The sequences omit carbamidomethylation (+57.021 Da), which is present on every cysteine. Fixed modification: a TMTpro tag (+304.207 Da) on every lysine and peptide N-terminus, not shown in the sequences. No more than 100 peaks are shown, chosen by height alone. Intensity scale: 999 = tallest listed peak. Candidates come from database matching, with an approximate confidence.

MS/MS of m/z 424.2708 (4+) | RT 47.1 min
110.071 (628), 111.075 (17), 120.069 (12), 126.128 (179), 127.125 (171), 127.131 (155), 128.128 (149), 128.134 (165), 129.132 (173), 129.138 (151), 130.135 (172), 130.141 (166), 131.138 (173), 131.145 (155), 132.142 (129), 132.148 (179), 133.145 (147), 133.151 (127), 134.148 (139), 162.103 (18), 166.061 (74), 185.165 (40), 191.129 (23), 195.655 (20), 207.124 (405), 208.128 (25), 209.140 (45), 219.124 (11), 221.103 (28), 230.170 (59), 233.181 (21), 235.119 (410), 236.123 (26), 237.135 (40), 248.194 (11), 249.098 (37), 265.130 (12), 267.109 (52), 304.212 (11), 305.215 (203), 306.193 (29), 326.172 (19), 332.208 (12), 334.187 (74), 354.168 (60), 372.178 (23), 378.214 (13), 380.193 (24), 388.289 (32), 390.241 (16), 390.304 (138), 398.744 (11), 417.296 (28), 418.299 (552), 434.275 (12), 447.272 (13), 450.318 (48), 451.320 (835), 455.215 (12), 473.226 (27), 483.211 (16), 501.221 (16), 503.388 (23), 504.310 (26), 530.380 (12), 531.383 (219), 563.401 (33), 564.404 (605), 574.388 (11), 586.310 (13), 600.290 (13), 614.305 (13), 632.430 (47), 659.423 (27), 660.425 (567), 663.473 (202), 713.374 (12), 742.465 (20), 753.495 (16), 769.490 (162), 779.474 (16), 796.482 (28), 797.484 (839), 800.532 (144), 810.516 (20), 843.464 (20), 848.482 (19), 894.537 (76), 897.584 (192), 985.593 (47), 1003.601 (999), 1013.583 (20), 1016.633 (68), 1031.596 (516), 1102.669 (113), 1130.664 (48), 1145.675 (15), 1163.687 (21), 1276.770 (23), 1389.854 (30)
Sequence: LIEHPHVLK (very high)
PTMs: only the fixed ones
Calculated mass: 1693.0536 Da
Precursor mass error: +0.3 ppm
Matched intensity: 91%
Cleavages seen: 8 of 8
Stretches of unproven order: none
Peak labels:
immonium H	110.071
immonium H isotope	111.075
tag reporter	126.128
tag reporter	127.125
tag reporter	127.131
tag reporter	128.128
tag reporter	128.134
tag reporter	129.132
tag reporter	129.138
tag reporter	130.135
tag reporter	130.141
tag reporter	131.138
tag reporter	131.145
tag reporter	132.142
tag reporter	132.148
tag reporter	133.145
tag reporter	133.151
tag reporter	134.148
int(HP-CO)	207.124
int(HP-CO) isotope	208.128
int(HV-CO)	209.140
int(HP)	235.119
int(HP) isotope	236.123
int(HV)	237.135
int(EH-H2O)	249.098
int(EH)	267.109
whole tag	305.215
int(PHV)	334.187
int(HPH)	372.178
int(IEH)	380.193
b4-H2O^2+	390.241
a1	390.304
b1	418.299
int(PHVL)	447.272
y1	451.320
int(EHPH)	501.221
a2	503.388
b2	531.383
y2	564.404
a3	632.430
b3	660.425
y3	663.473
a4	769.490
b4-H2O	779.474
b4	797.484
y4	800.532
b5	894.537
y5	897.584
a6	1003.601
b6-H2O	1013.583
b6	1031.596
a7	1102.669
b7	1130.664
y7-H2O	1145.675
y7	1163.687
y8	1276.770

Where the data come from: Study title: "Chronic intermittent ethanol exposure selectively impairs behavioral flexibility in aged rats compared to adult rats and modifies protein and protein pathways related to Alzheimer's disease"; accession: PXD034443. Taxonomy: Rattus norvegicus. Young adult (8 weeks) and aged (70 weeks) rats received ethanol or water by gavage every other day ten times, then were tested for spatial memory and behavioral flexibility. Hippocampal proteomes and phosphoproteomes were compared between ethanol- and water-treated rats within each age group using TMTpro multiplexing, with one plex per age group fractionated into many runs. Recorded for this sample: material: hippocampus; time: young adult (8 weeks old at start); tmt mix: ethanol gavage and water gavage rats; fraction: 10. The peptides result from digestion with trypsin. Note that the instrument was Q Exactive HF.